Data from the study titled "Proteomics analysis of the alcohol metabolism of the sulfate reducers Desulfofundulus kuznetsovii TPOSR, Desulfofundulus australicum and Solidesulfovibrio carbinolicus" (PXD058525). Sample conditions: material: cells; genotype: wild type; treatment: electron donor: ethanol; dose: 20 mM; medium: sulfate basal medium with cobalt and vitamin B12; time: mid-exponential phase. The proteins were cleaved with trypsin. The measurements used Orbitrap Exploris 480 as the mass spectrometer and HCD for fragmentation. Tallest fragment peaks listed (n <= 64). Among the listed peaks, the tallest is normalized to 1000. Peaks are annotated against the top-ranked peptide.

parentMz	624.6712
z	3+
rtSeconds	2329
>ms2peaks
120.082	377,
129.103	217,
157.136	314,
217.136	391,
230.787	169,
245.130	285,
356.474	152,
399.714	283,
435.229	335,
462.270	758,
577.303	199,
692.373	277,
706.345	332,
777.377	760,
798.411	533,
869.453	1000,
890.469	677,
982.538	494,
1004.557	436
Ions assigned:
* 462.27 = y4
* 577.30 = y5 +D
* 706.35 = y6 +E
* 777.38 = y7 +A
* 890.47 = y8 +L
* 798.41 = b8
* 399.71 = b8++
* 869.45 = b9 +A
* 435.23 = b9++
* 982.54 = b10 +I
* 129.10 = y1-H2O
* 217.14 = PF-CO internal
* 245.13 = PF internal
* 120.08 = imm(F)
Shortlist:
1. AAGREALEAILAEDPFAK | 0.90
Formula: C83H134N22O27
Calculated mass: 1870.9789 Da
Matched intensity: 83%
Cleavages seen: 7 of 17
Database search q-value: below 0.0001
From protein: YCII-related domain-containing protein (C3Y92_11595, A0A4P6I1Z1)
Position in protein: 53-70